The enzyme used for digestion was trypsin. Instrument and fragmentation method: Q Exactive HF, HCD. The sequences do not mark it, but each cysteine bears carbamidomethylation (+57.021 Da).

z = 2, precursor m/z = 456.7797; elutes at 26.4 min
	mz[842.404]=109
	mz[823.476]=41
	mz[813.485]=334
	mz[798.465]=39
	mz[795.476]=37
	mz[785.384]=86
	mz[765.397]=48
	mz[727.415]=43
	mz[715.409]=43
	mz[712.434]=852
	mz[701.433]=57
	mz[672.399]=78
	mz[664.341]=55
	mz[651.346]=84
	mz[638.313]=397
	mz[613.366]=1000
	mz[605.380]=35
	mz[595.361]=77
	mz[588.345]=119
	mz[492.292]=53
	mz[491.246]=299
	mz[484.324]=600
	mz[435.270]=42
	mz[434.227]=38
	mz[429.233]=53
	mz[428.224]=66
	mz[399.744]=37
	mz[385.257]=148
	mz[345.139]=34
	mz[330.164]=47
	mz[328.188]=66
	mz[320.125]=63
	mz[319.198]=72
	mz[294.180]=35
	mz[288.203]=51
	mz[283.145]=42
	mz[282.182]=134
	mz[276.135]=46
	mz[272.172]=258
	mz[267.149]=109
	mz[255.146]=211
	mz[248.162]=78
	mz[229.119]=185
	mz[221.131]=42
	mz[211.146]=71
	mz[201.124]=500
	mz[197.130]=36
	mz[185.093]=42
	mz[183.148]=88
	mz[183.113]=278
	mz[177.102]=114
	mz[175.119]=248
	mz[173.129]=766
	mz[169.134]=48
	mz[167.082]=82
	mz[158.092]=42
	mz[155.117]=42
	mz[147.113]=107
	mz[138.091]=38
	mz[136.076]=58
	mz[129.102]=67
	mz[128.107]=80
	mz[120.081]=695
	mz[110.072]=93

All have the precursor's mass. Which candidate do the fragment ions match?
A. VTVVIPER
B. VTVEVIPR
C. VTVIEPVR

Select B (VTVEVIPR).

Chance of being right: 0.99
Peak annotations: y5 = 613.366, y6 = 712.434, a2 = 173.129, y4 = 484.324, b2 = 201.124, y7 = 813.485, b2-H2O = 183.113, y2 = 272.172, y1 = 175.119, y2-NH3 = 255.146, internal VE = 229.119, y3 = 385.257, b3-H2O = 282.182, internal IP-CO = 183.148, y5-H2O = 595.361, internal IP = 211.146, internal VEV = 328.188, b4 = 429.233, internal TVE = 330.164, y1-NH3 = 158.092, y7-H2O = 795.476
Probably co-isolated: AGFFGDATK/2 at m/z 457.22, with y1 = 147.113, y2 = 248.162, b3 = 276.135, y3 = 319.198, y4 = 434.227, y5 = 491.246, y6 = 638.313, y7 = 785.384, y8 = 842.404